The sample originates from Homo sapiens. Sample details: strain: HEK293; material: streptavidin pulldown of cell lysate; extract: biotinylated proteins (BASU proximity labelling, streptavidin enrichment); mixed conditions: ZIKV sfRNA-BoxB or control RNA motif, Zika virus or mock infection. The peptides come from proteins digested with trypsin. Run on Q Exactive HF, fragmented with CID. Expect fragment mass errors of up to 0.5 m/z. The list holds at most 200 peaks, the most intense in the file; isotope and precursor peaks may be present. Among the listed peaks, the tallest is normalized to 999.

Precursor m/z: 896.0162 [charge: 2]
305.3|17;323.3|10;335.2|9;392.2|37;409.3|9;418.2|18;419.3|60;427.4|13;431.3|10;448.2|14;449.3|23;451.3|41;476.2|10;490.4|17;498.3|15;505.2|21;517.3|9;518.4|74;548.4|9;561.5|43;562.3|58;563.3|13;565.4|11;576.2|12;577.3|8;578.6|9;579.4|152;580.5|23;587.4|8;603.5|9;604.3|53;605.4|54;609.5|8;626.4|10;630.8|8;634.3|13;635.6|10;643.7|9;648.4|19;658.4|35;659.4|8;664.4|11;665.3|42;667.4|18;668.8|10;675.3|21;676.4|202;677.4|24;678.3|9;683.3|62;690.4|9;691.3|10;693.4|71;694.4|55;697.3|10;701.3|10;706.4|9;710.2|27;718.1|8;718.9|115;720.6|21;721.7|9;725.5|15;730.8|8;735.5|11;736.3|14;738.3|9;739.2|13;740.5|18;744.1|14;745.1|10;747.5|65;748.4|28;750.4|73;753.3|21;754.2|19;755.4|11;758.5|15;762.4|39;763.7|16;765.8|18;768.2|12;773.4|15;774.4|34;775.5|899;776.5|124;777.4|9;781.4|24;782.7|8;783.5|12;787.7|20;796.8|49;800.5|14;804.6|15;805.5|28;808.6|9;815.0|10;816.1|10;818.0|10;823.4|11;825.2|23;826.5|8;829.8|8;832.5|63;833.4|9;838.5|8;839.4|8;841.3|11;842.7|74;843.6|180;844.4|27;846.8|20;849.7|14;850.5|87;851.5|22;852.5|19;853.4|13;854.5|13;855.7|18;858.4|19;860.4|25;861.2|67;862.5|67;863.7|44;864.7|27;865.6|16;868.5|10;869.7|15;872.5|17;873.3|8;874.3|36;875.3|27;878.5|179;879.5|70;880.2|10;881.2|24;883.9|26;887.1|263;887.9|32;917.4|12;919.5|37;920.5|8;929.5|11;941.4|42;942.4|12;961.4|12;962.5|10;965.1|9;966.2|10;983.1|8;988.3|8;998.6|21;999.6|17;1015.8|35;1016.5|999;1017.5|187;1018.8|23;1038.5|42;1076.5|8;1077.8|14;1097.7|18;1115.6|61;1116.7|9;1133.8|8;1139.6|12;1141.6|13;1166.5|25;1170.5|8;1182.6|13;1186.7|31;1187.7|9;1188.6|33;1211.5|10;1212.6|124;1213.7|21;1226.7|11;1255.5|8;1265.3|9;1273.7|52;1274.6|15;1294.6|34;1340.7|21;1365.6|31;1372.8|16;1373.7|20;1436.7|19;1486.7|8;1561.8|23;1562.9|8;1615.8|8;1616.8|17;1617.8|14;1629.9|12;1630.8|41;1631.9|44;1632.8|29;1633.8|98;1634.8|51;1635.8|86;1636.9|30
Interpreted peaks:
y1	451.3
y2	579.4
y3	694.4
y5	862.5
y6	919.5
y7	1016.5
y8	1115.6
y9	1186.7
y10	1273.7
b1	419.3
b2	518.4
b3	605.4
b4	676.4
b5	775.5
b10	1212.6
b11	1340.7
y2-NH3	562.3
b4-H2O	658.4
precursor-H2O(2+)	887.1
y2-NH3 M+1	563.3
y2 M+1	580.5
b5 M+1	776.5
y6 M+1	920.5
y7 M+1	1017.5
y8 M+1	1116.7
y9 M+1	1187.7
b10 M+1	1213.7
y10 M+1	1274.6
Best match: (+304.21)-NVSAVPGPADQK(+304.21)
Chance of being right: 99%
Mods: a TMTpro tag on the N-terminus and a TMTpro tag on K12
Elemental formula: C66[13C]14H133N17[15N]4O24
Calculated monoisotopic mass: 1790.0183 Da
Matched intensity: 48%
Bonds covered: 10 of 11
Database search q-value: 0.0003
Source protein: Centrosome-associated protein ALMS1 (ALMS1, Q8TCU4)
Residues: 1312-1323
Observed mass: 1790.018 Da
Order taken from the database: P8-A9